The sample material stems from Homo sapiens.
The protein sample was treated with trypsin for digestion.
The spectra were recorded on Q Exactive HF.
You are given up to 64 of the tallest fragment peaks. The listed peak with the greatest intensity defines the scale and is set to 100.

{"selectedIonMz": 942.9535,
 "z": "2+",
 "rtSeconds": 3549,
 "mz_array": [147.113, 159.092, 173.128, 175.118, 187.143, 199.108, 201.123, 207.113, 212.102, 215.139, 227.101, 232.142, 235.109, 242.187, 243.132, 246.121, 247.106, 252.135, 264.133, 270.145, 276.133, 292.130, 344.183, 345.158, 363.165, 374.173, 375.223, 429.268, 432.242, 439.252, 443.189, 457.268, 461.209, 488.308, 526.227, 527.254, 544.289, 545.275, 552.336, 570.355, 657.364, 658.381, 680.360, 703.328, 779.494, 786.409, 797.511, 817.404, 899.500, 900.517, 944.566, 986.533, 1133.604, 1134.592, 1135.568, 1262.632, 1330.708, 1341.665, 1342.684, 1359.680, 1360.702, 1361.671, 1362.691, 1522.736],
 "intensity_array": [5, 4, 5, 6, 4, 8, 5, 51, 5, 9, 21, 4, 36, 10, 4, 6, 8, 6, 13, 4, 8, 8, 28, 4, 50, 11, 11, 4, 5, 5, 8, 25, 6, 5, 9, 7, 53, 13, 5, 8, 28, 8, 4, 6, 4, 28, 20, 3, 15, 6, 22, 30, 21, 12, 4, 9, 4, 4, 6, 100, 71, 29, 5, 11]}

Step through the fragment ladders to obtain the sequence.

A neutral mass of 1883.892 Da follows from the precursor at m/z 942.9535 with charge 2+.

y series, read from the C-terminus, beginning at water plus a proton (19.018):
y1 175.118: +156.100 = R
y2 232.142: +57.024 = G
y 544.289: +312.147 = an open gap
y 657.364: +113.075 = L/I
y 786.409: +129.045 = E
y 899.500: +113.091 = L/I
y 986.533: +87.033 = S
y 1133.604: +147.071 = F
y 1262.632: +129.028 = E
y 1359.680: +97.048 = P
y 1522.736: +163.056 = Y
Gap from the last y ion to MH+: 362.16 = an open gap

From the N-terminus, the b series, with one proton (1.007) as its origin:
b2 235.109: +234.102 = possibly A + Y, or F + S, or H + P
b3 363.165: +128.056 = Q
b4 526.227: +163.062 = Y

So far the sequence reads [gap 234.102]QYPEFSLEL[gap 312.147]GR, with masses in place of the unread parts. L is written for L/I.

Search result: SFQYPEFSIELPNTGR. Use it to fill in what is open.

234.102 = SF (calculated 234.100)
312.147 = PNT (calculated 312.143)
Total: 1883.905 Da calculated, 1883.892 Da from the precursor.

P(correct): 0.99
Ion assignments:
173.128: int. SI-CO
175.118: y1
199.108: int. PE-CO
201.123: int. SI
207.113: a2
212.102: int. PN
215.139: int. IE-CO
227.101: int. PE
232.142: y2
235.109: b2
243.132: int. IE
264.133: int. QY-CO
276.133: int. FQ
292.130: int. QY
345.158: b3-H2O
363.165: b3
374.173: int. PEF
526.227: b4
527.254: y5-NH3
544.289: y5
657.364: y6
680.360: y12++
703.328: int. PEFSIE
786.409: y7
817.404: y14-NH3++
899.500: y8
986.533: y9
1133.604: y10
1262.632: y11
1341.665: y12-H2O
1342.684: y12-NH3
1359.680: y12
1522.736: y13